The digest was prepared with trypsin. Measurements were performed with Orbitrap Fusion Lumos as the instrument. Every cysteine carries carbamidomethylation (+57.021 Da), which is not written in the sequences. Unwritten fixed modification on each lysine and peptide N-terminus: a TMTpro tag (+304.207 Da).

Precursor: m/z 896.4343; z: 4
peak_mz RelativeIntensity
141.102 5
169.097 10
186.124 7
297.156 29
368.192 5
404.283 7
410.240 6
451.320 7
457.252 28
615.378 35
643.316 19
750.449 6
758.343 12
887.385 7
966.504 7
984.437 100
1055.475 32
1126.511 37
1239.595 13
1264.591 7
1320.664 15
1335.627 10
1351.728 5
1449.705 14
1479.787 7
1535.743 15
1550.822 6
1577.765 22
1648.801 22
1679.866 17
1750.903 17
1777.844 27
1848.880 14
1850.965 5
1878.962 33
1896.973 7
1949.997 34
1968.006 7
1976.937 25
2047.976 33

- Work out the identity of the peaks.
  984.44,y10
1126.51,y12
615.38,b4-98
1950.00,b17-98
2047.98,b17
1878.96,b16-98
1055.48,y11
297.16,int QAP
457.25,y5
1777.84,b14
1976.94,b16
1577.77,b12
1648.80,b13
643.32,y7
1679.87,b14-98
1750.90,b15-98
1535.74,y16
1320.66,b10
1848.88,b15
1449.71,b11
1239.60,y13
758.34,y8
169.10,int AP
887.39,y9
1479.79,b12-98
404.28,b1
966.50,b6
410.24,int PAQL
1550.82,b13-98
1351.73,b11-98
368.19,int AQAP
141.10,int AP-28

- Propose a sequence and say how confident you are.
  VAAS(ph)PRPGAEEQAEAQAPAQLAAPEDADAGGPR (confidence 99%)